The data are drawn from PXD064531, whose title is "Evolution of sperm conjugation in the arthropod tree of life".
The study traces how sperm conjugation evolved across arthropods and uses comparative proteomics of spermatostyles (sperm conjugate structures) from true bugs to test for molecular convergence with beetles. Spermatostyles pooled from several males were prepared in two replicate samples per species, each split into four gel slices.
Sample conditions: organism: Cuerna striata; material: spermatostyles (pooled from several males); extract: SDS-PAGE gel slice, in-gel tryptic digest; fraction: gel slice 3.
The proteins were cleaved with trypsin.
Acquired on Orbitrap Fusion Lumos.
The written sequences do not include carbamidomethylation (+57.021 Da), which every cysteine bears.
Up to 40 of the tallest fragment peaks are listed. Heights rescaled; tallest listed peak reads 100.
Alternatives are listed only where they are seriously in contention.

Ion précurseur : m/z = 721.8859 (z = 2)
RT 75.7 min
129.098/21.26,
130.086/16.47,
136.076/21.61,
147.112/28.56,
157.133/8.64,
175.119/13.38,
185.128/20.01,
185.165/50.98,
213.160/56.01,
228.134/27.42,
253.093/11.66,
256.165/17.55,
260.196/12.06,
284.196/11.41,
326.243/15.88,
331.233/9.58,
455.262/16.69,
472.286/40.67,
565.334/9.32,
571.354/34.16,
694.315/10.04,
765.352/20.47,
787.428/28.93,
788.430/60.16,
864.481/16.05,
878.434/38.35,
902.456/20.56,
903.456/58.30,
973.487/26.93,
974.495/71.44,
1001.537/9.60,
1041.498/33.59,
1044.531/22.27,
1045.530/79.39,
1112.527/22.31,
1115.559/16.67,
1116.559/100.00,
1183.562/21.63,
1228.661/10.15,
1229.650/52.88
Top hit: GGLVDHDALYAALK (confidence 99%)
Mods: none
Chemical formula: C65H103N17O20
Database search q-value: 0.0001
Protein match: Glyoxylate reductase/hydroxypyruvate reductase (g.21840, A0A1B6G5C5)
Precursor neutral mass: 1441.757 Da
Ion assignments:
129.098/21.26 ?,
130.086/16.47 y1-NH3,
136.076/21.61 immonium Y,
147.112/28.56 y1,
157.133/8.64 ?,
175.119/13.38 ?,
185.128/20.01 ?,
185.165/50.98 ?,
213.160/56.01 ?,
228.134/27.42 b3,
253.093/11.66 ?,
256.165/17.55 internal AAL,
260.196/12.06 y2,
284.196/11.41 ?,
326.243/15.88 ?,
331.233/9.58 y3,
455.262/16.69 ?,
472.286/40.67 ?,
565.334/9.32 y5,
571.354/34.16 ?,
694.315/10.04 b7,
765.352/20.47 b8,
787.428/28.93 ?,
788.430/60.16 ?,
864.481/16.05 y8,
878.434/38.35 b9,
902.456/20.56 ?,
903.456/58.30 ?,
973.487/26.93 ?,
974.495/71.44 ?,
1001.537/9.60 y9,
1041.498/33.59 b10,
1044.531/22.27 ?,
1045.530/79.39 ?,
1112.527/22.31 b11,
1115.559/16.67 ?,
1116.559/100.00 y10,
1183.562/21.63 b12,
1228.661/10.15 ?,
1229.650/52.88 ?